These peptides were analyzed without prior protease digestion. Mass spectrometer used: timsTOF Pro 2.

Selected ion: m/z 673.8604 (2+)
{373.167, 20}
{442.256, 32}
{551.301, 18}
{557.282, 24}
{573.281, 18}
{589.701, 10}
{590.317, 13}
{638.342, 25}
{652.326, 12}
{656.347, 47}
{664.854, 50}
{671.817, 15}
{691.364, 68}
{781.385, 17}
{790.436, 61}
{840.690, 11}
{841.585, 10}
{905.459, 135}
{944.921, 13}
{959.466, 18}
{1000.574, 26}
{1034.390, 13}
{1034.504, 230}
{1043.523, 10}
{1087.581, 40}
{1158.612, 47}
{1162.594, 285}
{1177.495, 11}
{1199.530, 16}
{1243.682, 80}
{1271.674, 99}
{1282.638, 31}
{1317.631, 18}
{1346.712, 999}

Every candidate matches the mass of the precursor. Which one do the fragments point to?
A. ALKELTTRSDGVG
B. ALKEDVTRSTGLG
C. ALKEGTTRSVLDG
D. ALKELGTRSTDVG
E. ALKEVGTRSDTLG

The peptide is ALKEDVTRSTGLG (B). Per candidate, the matched b and y ions number 8 for A, 13 for B, 6 for C, 6 for D and 7 for E.

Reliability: 0.99
Peaks accounted for:
y6	590.317
y7	691.364
y8	790.436
y9	905.459
y10	1034.504
y11	1162.594
y12++	638.342
b4	442.256
b5	557.282
b6	656.347
b10++	551.301
b11	1158.612
b12	1271.674
y6-NH3	573.281
a12	1243.682
prec-H2O++	664.854
prec	1346.712
internal-KED	373.167